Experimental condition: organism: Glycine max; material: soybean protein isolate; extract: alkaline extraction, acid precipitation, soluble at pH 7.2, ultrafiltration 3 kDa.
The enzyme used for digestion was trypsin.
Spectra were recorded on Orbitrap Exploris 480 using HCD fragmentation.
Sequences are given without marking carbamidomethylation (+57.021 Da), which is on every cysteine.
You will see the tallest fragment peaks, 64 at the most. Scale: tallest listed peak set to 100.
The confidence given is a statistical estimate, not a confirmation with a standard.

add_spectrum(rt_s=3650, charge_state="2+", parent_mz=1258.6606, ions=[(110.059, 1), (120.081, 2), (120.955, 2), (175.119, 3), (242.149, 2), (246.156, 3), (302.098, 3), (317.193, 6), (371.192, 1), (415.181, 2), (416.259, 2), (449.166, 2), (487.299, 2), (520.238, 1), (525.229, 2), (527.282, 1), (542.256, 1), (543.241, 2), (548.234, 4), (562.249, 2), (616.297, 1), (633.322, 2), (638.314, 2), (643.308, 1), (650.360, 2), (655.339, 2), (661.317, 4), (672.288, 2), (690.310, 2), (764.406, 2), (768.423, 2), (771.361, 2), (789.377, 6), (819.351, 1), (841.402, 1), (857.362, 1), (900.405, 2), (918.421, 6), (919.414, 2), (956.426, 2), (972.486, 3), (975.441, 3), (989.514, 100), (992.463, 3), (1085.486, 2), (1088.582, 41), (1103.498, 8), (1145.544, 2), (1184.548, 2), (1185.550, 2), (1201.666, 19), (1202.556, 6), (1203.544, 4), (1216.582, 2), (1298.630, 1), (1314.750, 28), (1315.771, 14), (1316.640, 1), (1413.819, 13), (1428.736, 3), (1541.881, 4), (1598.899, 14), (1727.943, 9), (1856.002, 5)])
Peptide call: none found
Neutral mass: 2515.307 Da